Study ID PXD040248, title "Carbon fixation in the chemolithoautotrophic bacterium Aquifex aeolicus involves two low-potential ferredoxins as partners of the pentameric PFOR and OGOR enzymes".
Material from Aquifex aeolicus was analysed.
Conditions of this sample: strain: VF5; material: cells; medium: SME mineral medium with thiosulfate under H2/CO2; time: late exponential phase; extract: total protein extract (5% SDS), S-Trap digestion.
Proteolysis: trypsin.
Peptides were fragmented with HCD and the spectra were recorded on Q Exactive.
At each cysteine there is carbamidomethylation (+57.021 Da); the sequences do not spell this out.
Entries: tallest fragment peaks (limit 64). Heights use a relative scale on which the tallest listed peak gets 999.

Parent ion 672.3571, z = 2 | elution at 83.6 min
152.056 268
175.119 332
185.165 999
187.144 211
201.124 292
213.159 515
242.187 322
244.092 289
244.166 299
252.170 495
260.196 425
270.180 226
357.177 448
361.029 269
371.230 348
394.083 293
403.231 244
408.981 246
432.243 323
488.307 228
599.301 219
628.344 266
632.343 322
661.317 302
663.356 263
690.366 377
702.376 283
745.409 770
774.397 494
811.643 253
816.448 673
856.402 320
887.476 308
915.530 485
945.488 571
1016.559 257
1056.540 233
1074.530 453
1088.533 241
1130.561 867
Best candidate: (fo)-KLEEAGAEVELK (85%)
Molecular formula: C58H98N14O22; Monoisotopic mass: 1342.6980 Da; Bonds covered: 6 of 11; From protein: Large ribosomal subunit protein bL12 (rplL, P0A466); Protein positions: 117-128; Protein's organism: Aquifex aeolicus; Precursor neutral mass: 1342.700 Da
Annotation: a_2 = 242.187 | b_2-H2O = 252.170 | y_2 = 260.196 | b_2 = 270.180 | int GAEV = 357.177 | a_3 = 371.230 | y_4 = 488.307 | b_5 = 599.301 | parent-H2O++ = 663.356 | y_7 = 745.409 | y_8 = 816.448 | b_8 = 856.402 | y_9 = 945.488 | y_10 = 1074.530